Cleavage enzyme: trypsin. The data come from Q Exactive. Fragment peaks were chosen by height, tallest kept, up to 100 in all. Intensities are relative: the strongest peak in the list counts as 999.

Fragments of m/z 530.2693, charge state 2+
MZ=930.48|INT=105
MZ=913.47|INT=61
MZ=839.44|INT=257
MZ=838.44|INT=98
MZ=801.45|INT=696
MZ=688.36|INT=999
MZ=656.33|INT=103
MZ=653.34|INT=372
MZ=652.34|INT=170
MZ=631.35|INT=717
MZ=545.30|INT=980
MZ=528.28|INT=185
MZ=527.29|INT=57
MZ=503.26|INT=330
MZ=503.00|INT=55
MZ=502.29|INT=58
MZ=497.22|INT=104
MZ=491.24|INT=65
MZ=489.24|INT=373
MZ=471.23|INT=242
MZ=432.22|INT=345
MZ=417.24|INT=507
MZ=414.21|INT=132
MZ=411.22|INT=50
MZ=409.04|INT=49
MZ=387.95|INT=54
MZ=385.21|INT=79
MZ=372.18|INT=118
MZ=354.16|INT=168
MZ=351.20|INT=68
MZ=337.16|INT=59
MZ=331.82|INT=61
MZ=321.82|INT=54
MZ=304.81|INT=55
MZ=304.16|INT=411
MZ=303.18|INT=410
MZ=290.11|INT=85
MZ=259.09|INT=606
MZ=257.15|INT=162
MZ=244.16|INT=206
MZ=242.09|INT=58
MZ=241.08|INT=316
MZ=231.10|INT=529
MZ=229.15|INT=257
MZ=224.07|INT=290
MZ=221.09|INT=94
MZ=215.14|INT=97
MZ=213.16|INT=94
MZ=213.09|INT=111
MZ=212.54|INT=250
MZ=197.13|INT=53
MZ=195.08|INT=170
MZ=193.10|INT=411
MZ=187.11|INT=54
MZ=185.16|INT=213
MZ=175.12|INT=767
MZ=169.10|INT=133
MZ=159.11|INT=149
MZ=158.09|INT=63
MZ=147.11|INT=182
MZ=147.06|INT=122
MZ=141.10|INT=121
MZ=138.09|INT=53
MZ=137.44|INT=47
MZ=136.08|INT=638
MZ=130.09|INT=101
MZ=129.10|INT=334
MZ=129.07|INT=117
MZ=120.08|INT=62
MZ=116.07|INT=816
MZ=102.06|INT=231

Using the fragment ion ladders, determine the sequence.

The 2+ precursor ion, m/z 530.2693, has neutral mass 1058.524 Da.

y series (read from the C-terminus; start 19.018, water plus a proton):
y1 175.12: +156.10 = R
y2 304.16: +129.04 = E
y3 417.24: +113.08 = L/I
y4 545.30: +128.06 = Q
y5 688.36: +143.06 = E(+14.02)
y6 801.45: +113.09 = L/I
y7 930.48: +129.03 = E
Intact peptide (MH+) less the final y ion: 129.05 = E

b ions, from the N-terminus, starting at a proton (1.007):
b2 259.09: +258.08 = possibly E + E
b3 372.18: +113.09 = L/I

For the matched peptide, EELE(me)QIER, the calculated mass is 1058.524 Da. The steps do not tell L from I, so the letters chosen there are not shown by the ladders.

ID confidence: 90%
Peak identities:
688.36 → y5
545.30 → y4
175.12 → y1
801.45 → y6
259.09 → b2
231.10 → a2
417.24 → y3
304.16 → y2
241.08 → b2-H2O
229.15 → internal LE(me)-CO
102.06 → a1
528.28 → y4-NH3
354.16 → b3-H2O
257.15 → internal LE(me)
372.18 → b3
930.48 → y7
497.22 → b4-H2O
385.21 → internal LE(me)Q
158.09 → y1-NH3
527.29 → y4-H2O